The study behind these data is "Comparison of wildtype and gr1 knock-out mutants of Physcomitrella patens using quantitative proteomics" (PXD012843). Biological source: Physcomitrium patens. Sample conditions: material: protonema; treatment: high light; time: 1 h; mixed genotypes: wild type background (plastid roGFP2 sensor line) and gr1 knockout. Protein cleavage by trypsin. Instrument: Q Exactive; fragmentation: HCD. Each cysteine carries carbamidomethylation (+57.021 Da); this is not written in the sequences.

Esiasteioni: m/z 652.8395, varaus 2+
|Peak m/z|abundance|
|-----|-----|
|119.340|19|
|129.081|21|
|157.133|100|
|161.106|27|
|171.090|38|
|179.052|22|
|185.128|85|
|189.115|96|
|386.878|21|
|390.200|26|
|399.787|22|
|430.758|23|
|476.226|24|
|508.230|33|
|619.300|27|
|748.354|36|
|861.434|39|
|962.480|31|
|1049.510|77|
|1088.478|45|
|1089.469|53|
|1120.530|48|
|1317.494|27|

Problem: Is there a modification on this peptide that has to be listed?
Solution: No, there is none to report.

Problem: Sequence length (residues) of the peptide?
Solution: Residues: 12.

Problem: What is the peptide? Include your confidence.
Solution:
1) ALASTLESDEIR, 0.99

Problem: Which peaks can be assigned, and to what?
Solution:
  157.133 a2
  185.128 b2
  619.300 y5
  748.354 y6
  861.434 y7
  962.480 y8
  1049.510 y9
  1120.530 y10

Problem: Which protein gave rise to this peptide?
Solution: non-specific serine/threonine protein kinase (LOC112292599, A9SIW9), residues 425 to 436.

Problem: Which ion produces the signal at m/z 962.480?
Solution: Peak at m/z 962.480, assigned y8: the last 8 residues (TLESDEIR), charge 1+.

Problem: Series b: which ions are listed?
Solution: b2.